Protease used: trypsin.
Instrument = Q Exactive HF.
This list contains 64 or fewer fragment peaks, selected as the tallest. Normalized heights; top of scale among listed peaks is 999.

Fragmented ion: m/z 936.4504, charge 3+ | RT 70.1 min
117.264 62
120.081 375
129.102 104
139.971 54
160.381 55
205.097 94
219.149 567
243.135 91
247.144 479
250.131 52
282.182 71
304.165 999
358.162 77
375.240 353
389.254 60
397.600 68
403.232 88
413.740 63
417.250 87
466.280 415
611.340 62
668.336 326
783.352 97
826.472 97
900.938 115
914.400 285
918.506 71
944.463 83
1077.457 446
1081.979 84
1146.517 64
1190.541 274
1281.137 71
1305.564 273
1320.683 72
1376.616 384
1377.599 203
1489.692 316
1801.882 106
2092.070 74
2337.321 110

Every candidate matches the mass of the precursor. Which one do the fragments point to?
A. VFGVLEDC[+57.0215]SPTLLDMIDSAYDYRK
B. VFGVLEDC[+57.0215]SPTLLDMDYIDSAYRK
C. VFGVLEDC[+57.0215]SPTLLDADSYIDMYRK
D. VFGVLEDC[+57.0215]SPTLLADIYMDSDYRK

Answer: D (VFGVLEDC[+57.0215]SPTLLADIYMDSDYRK). The b and y ion matches total 10 for A, 10 for B, 11 for C and 16 for D.

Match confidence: very high
Labelled peaks:
  120.081 imm(F)
  129.102 y1-H2O
  205.097 internal-FG
  219.149 a2
  243.135 internal-LE
  247.144 b2
  304.165 b3
  358.162 internal-LED
  375.240 a4
  403.232 b4
  417.250 internal-FGVL
  466.280 y3
  611.340 internal-PTLLAD
  668.336 y5
  783.352 y6
  900.938 y15++
  914.400 y7
  944.463 y16++
  1077.457 y8
  1081.979 y18++
  1146.517 y19++
  1190.541 y9
  1305.564 y10
  1376.616 y11
  1489.692 y12